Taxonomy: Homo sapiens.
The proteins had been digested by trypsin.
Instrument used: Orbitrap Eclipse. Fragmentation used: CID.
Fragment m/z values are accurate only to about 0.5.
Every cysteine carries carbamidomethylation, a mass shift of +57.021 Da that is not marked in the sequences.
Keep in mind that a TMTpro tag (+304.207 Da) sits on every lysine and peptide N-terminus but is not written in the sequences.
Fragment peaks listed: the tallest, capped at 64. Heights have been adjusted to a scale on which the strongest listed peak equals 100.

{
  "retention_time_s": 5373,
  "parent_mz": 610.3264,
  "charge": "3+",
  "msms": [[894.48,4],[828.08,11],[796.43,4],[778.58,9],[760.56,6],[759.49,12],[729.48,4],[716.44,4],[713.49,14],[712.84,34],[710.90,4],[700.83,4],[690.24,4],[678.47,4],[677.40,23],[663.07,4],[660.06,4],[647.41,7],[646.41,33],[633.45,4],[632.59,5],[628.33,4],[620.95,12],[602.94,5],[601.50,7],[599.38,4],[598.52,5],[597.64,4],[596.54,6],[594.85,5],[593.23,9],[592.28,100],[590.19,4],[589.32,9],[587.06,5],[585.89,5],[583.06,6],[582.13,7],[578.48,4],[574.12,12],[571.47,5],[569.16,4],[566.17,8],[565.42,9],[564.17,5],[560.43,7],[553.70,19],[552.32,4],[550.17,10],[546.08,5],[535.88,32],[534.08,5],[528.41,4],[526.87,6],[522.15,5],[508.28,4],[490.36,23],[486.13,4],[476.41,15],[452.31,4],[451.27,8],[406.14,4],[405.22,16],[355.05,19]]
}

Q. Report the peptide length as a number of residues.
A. Its length is 13 residues.

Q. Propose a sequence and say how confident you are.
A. TFEECVLGLAMVR
Confidence: 0.99

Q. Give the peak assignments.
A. 405.22 y3, 476.41 y4, 589.32 y5, 646.41 y6, 759.49 y7, 535.88 b6(2+), 592.28 b7(2+), 620.95 b8(2+), 677.40 b9(2+), 778.58 b11(2+), 828.08 b12(2+), 565.42 y10-H2O(2+), 712.84 b10(2+) or y12(2+), 406.14 y3 13C, 590.19 y5 13C, 647.41 y6 13C, 760.56 y7 13C

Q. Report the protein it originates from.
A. Pre-mRNA-processing factor 39 (PRPF39, Q86UA1), residues 446 to 458.

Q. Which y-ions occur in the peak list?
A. y3, y4, y5, y6 and y7.

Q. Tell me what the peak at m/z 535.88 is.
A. The identity of the m/z 535.88 peak is b6(2+): the first 6 residues (TFEECV), charge 2+.